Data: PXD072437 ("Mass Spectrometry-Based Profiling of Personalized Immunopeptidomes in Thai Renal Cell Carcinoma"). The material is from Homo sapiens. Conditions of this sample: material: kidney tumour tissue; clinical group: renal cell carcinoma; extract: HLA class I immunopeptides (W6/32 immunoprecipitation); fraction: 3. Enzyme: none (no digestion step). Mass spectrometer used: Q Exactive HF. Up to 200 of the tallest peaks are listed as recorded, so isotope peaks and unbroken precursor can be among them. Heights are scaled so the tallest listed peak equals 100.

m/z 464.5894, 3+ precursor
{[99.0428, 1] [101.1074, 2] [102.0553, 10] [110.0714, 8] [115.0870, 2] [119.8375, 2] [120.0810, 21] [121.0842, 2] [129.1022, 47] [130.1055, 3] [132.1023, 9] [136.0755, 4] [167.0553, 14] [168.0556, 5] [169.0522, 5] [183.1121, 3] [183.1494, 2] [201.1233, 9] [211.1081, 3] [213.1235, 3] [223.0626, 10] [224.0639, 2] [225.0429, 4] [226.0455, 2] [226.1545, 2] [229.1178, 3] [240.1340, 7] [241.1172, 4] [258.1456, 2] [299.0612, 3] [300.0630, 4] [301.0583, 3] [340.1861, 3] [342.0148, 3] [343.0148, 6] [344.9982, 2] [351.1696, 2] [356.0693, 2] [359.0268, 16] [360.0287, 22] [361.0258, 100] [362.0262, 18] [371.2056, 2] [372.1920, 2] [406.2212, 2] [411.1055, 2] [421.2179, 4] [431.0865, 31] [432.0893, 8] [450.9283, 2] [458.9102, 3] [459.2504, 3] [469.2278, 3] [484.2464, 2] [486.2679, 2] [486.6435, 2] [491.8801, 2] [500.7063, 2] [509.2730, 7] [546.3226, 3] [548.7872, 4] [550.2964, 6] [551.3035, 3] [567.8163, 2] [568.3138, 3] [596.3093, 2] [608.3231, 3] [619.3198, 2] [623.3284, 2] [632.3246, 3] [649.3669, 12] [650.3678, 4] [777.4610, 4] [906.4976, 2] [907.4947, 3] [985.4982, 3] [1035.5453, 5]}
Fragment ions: a1 = 101.1074; imm. E = 102.0553; imm. F = 120.0810; imm. F isotope = 121.0842; y1 = 132.1023; b2-H2O = 240.1340; b2-NH3 = 241.1172; b2 = 258.1456; b3-NH3 = 340.1861; VRD internal = 371.2056; p-NH3 3+ = 458.9102; b4-NH3 = 469.2278; y8-H2O 2+ = 509.2730; b9-NH3 2+ = 548.7872; y4 = 550.2964; y4 isotope = 551.3035; y9 2+ = 567.8163; y9 2+ isotope = 568.3138; y10-H2O 2+ = 623.3284; y10 2+ = 632.3246; y5 = 649.3669; y5 isotope = 650.3678; y6 = 777.4610; y7 = 906.4976; y8 = 1035.5453
Call: KEVEEKVRDFL
Match confidence: near certain, 99%
Modified residues: none
Chemical formula: C62H102N16O20
Monoisotopic mass: 1390.7456 Da
Precursor mass error: +0.5 ppm
Bonds covered: 8 of 10
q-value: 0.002
Protein: Torsin-1A-interacting protein 1 (TOR1AIP1, Q5JTV8)
Location: 526-536
Taxon: Homo sapiens
Measured neutral mass: 1390.746 Da
Order not fixed by the main ion series: R8-F10